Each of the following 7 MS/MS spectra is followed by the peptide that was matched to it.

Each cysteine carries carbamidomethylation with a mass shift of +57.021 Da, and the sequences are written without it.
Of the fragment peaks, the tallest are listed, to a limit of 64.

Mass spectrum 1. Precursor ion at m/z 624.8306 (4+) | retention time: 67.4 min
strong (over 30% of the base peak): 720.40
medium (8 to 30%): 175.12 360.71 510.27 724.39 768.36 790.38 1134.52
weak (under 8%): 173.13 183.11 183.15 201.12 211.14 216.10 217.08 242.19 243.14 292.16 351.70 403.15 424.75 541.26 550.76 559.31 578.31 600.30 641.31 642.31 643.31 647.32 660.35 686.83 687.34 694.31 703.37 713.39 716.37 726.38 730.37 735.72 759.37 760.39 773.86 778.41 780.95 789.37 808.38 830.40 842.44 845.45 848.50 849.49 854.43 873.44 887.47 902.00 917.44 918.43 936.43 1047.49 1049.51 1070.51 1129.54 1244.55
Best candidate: YKDGTELELKENDIKPLTSFR (prob. 99%)
Precursor error: +1.0 ppm
Cleavages seen: 12 of 20
Fragment ions:
175.12	y1
510.27	y4
720.40	y6
360.71	y6 2+
848.50	y7
424.75	y7 2+
660.35	y11 2+
724.39	y12 2+
780.95	y13 2+
845.45	y14 2+
902.00	y15 2+
735.72	y19 3+
778.41	y20 3+
292.16	b2
694.31	b6
936.43	b8
1049.51	b9
768.36	b13 2+
703.37	y6-NH3
351.70	y6-H2O 2+
789.37	b7-H2O
918.43	b8-H2O
183.15	internal PL-CO
211.14	internal PL
242.19	internal LK
243.14	internal EL
403.15	internal DGTE

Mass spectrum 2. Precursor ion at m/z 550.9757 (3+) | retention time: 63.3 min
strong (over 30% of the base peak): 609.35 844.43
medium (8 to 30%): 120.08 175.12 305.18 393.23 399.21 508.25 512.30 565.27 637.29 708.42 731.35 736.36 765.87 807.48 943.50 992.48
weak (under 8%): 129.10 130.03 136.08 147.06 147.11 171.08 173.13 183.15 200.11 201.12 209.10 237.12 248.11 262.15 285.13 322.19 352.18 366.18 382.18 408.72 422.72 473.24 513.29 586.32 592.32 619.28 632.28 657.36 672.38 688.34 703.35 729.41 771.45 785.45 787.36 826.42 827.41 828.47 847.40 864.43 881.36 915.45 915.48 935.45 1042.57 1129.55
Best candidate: DGPPHQVLVVPLHSR (prob. 99%)
Precursor error: +3.1 ppm
Cleavages seen: 9 of 14
Fragment ions:
175.12	y1
262.15	y2
399.21	y3
200.11	y3 2+
512.30	y4
609.35	y5
305.18	y5 2+
708.42	y6
807.48	y7
632.28	b6
731.35	b7
366.18	b7 2+
844.43	b8
422.72	b8 2+
943.50	b9
1042.57	b10
382.18	y3-NH3
592.32	y5-NH3
826.42	b8-H2O
827.41	b8-NH3
672.38	internal PPHQVL

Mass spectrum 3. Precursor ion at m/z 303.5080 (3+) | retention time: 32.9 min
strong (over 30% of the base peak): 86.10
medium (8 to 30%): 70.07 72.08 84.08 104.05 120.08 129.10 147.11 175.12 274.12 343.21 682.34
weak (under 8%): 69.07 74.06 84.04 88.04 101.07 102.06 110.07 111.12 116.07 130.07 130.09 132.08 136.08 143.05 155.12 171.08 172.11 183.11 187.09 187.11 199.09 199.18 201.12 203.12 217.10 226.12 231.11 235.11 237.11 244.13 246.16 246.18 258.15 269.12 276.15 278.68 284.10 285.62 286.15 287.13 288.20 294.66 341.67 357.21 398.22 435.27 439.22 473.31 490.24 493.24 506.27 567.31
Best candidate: IIDKYEK (prob. 99%)
Precursor error: +0.8 ppm
Cleavages seen: 6 of 6
Fragment ions:
147.11	y1
74.06	y1 2+
276.15	y2
439.22	y3
567.31	y4
682.34	y5
341.67	y5 2+
398.22	y6 2+
129.10	y1-H2O
130.09	y1-NH3
258.15	y2-H2O
199.18	a2
357.21	internal IDK
84.04	imm E-H2O
84.08	imm K-NH3
86.10	imm L/I
88.04	imm D
102.06	imm E
136.08	imm Y

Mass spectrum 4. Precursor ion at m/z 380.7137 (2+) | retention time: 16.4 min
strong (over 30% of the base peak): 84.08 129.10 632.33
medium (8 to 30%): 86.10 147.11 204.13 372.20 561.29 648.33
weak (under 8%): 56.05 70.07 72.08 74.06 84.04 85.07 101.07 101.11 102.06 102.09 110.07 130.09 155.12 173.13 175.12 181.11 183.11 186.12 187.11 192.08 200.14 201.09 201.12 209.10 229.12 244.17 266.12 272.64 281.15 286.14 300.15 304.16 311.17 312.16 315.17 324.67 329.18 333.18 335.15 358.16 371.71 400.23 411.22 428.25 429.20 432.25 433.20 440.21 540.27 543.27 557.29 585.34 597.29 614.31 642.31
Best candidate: KAEVEGK (prob. 99%)
Precursor error: +0.2 ppm
Cleavages seen: 6 of 6
Fragment ions:
147.11	y1
204.13	y2
333.18	y3
432.25	y4
561.29	y5
632.33	y6
200.14	b2
329.18	b3
428.25	b4
557.29	b5
614.31	b6
129.10	y1-H2O
130.09	y1-NH3
186.12	y2-H2O
187.11	y2-NH3
315.17	y3-H2O
543.27	y5-H2O
183.11	b2-NH3
311.17	b3-H2O
312.16	b3-NH3
411.22	b4-NH3
540.27	b5-NH3
597.29	b6-NH3
101.11	a1
371.71	precursor-H2O 2+
372.20	precursor-NH3 2+
201.09	internal AE
201.12	internal EV-CO
229.12	internal EV
300.15	internal AEV
358.16	internal EVE
429.20	internal AEVE
72.08	imm V
84.04	imm E-H2O
84.08	imm K-NH3
102.06	imm E

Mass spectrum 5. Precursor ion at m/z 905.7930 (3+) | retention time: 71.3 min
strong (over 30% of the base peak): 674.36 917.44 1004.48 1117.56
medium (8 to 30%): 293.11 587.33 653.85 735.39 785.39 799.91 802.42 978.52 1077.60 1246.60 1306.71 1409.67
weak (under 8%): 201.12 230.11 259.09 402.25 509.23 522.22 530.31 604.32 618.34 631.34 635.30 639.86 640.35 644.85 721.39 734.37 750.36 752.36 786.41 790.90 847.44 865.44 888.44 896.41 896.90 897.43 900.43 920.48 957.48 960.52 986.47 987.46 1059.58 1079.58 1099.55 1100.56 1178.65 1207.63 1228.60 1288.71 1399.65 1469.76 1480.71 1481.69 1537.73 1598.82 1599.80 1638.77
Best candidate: EEIHKDLLVTGAYEISDQSGGAGGLR (prob. 99%)
Precursor error: +2.2 ppm
Cleavages seen: 18 of 25
Fragment ions:
402.25	y4
530.31	y6
587.33	y7
674.36	y8
802.42	y9
917.44	y10
1004.48	y11
1117.56	y12
1246.60	y13
1409.67	y14
1480.71	y15
1537.73	y16
1638.77	y17
259.09	b2
509.23	b4
752.36	b6
865.44	b7
978.52	b8
1077.60	b9
1178.65	b10
618.34	b11 2+
1306.71	b12
653.85	b12 2+
1469.76	b13
735.39	b13 2+
1598.82	b14
799.91	b14 2+
957.48	b17 2+
785.39	y9-NH3
900.43	y10-NH3
986.47	y11-H2O
987.46	y11-NH3
1099.55	y12-H2O
1228.60	y13-H2O
847.44	b7-H2O
960.52	b8-H2O
1059.58	b9-H2O
644.85	b12-H2O 2+
790.90	b14-H2O 2+
201.12	internal VT
230.11	internal TGA
293.11	internal YE
1100.56	y12-H2O M+1

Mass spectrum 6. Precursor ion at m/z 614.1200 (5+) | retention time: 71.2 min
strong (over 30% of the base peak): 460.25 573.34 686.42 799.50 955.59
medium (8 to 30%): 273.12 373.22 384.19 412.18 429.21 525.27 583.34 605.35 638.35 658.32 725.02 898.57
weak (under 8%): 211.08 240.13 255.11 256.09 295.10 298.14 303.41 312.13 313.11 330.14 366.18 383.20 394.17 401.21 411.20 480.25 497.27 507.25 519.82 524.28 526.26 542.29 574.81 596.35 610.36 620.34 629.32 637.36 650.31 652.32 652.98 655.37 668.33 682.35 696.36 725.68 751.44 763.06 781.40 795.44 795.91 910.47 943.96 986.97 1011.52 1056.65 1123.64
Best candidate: VPAEPSSLLSLSASHNQLSHTDLELHQR (prob. 90%)
Precursor error: +3.4 ppm
Cleavages seen: 10 of 27
Fragment ions:
682.35	y5
795.44	y6
910.47	y7
1011.52	y8
629.32	y16 3+
986.97	y17 2+
658.32	y17 3+
725.02	y19 3+
668.33	b7
781.40	b8
795.91	b16 2+
650.31	b7-H2O

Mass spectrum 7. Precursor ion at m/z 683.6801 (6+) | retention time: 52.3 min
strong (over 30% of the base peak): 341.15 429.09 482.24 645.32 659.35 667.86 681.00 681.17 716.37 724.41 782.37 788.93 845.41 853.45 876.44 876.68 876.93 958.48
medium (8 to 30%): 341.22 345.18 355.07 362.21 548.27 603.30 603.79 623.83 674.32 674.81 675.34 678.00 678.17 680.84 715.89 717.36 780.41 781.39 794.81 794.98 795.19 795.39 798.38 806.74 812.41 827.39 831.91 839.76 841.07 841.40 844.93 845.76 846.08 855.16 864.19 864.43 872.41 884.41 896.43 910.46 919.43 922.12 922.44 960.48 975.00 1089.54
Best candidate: KSEHLSVRPQTALEENETQKEVPQDQHLEAPADQSK (prob. 99%)
Precursor error: +6.6 ppm
Cleavages seen: 18 of 35
Fragment ions:
362.21	y3
548.27	y5
645.32	y6
716.37	y7
845.41	y8
958.48	y9
782.37	y14 2+
831.91	y15 2+
896.43	y16 2+
960.48	y17 2+
841.07	y22 3+
345.18	b3
482.24	b4
667.86	b12 2+
724.41	b13 2+
788.93	b14 2+
853.45	b15 2+
910.46	b16 2+
975.00	b17 2+
1089.54	b19 2+
812.41	b21 3+
827.39	y8-H2O
603.30	y11-H2O 2+
603.79	y11-NH3 2+
623.83	b11-NH3 2+
659.35	b12-NH3 2+
715.89	b13-NH3 2+
780.41	b14-NH3 2+
844.93	b15-NH3 2+
680.84	precursor-NH3 6+
341.15	internal PQD
681.00	precursor-NH3 6+ M+1
681.17	precursor-NH3 6+ M+2

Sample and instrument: This sample is of Homo sapiens origin. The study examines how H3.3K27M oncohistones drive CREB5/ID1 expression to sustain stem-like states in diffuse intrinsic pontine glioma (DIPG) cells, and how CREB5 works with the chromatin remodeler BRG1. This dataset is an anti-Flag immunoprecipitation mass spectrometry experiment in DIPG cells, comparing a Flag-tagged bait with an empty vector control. Recorded for this sample: material: cells; extract: anti-Flag immunoprecipitation. Digestion of the proteins employed trypsin. Spectra were recorded on Q Exactive HF using HCD fragmentation.